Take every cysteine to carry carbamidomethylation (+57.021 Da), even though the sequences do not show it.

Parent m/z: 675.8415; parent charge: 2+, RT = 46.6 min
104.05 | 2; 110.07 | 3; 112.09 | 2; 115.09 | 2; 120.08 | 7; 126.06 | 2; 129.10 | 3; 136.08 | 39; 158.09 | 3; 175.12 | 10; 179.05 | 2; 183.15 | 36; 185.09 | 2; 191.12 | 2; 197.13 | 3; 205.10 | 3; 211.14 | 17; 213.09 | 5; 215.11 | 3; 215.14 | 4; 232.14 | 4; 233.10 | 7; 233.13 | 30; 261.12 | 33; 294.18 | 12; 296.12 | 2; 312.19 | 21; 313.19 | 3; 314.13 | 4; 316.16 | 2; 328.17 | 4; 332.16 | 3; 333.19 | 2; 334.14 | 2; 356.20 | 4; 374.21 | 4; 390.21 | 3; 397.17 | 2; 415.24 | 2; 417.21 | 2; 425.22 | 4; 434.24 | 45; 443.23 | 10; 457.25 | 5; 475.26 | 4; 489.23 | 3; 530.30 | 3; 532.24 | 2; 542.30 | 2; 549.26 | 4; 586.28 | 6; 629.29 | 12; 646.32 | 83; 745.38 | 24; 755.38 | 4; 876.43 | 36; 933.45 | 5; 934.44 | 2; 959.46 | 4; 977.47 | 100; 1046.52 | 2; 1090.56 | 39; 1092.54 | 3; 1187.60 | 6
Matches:
#1 YPITMVPDTTGR (prob. 99%)
Mods: none
Formula: C59H95N15O19S
Calculated monoisotopic mass: 1349.6649 Da
Precursor mass error: +2.6 ppm
Share of listed intensity explained: 91%
Backbone bonds with an ion: 11 of 11
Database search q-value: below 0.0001
Order taken from the database: none
Fragment matches: 104.05 = imm M; 112.09 = imm R-NH3; 136.08 = imm Y; 158.09 = y1-NH3+; 175.12 = y1+; 183.15 = PI-CO internal; 185.09 = PD-CO internal; 197.13 = VP internal; 205.10 = TM-CO internal; 211.14 = PI internal; 213.09 = PD internal; 215.11 = y2-NH3+; 215.14 = IT internal; 232.14 = y2+; 233.10 = TM internal; 233.13 = a2+; 261.12 = b2+; 294.18 = PIT-H2O internal; 296.12 = PDT-H2O internal; 312.19 = PIT internal; 314.13 = PDT internal; 316.16 = y3-NH3+; 328.17 = MVP internal; 332.16 = TMV internal; 333.19 = y3+; 356.20 = b3-H2O+; 374.21 = b3+; 417.21 = y4-NH3+; 434.24 = y4+; 443.23 = PITM internal; 457.25 = b4-H2O+; 475.26 = b4+; 532.24 = y5-NH3+; 542.30 = PITMV internal; 549.26 = y5+; 629.29 = y6-NH3+; 646.32 = y6+; 745.38 = y7+; 876.43 = y8+; 959.46 = y9-H2O+; 977.47 = y9+; 1090.56 = y10+; 1187.60 = y11+

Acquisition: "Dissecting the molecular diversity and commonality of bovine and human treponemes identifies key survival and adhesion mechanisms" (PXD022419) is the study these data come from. Conditions of this sample: material: cell pellet. Protein cleavage by trypsin. Measurements were performed with Q Exactive as the instrument.